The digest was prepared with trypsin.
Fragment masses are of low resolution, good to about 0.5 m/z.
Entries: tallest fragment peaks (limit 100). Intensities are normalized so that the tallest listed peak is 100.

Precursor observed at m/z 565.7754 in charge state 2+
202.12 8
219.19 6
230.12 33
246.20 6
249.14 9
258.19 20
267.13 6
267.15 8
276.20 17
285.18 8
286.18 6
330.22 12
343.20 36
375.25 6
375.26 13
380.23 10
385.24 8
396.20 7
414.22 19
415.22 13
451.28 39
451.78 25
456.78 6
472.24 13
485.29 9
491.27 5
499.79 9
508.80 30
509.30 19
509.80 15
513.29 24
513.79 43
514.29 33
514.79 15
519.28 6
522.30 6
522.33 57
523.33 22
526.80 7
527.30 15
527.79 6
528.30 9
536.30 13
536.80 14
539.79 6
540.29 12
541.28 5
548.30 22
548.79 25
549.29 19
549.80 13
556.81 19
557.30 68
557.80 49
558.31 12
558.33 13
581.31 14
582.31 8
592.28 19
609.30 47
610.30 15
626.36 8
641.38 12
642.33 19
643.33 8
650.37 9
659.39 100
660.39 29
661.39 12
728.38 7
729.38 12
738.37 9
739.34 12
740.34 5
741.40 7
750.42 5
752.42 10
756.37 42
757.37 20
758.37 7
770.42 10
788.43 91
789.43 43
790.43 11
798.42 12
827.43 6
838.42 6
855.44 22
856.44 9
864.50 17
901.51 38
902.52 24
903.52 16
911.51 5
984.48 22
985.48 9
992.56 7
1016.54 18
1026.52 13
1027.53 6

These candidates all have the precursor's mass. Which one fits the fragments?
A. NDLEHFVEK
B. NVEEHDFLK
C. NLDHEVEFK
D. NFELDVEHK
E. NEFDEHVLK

Which one? A, NDLEHFVEK. In terms of matched b and y ions, the counts are 17 for A, 10 for B, 9 for C, 4 for D and 5 for E.

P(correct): 0.99
Peak annotations: 202.12 a2, 230.12 b2, 258.19 y2-H2O, 276.20 y2, 330.22 y5++, 343.20 b3, 375.26 y3, 451.28 y7++, 472.24 b4, 508.80 y8++, 522.33 y4, 523.33 y4 iso1, 556.81 parent-H2O++, 592.28 b5-NH3, 609.30 b5, 610.30 b5 iso1, 641.38 y5-H2O, 642.33 y5-NH3, 643.33 y5-NH3 iso1, 659.39 y5, 660.39 y5 iso1, 728.38 a6, 738.37 b6-H2O, 739.34 b6-NH3, 740.34 b6-NH3 iso1, 756.37 b6, 757.37 b6 iso1, 770.42 y6-H2O, 788.43 y6, 789.43 y6 iso1, 827.43 a7, 838.42 b7-NH3, 855.44 b7, 856.44 b7 iso1, 901.51 y7, 902.52 y7 iso1, 984.48 b8, 985.48 b8 iso1, 1016.54 y8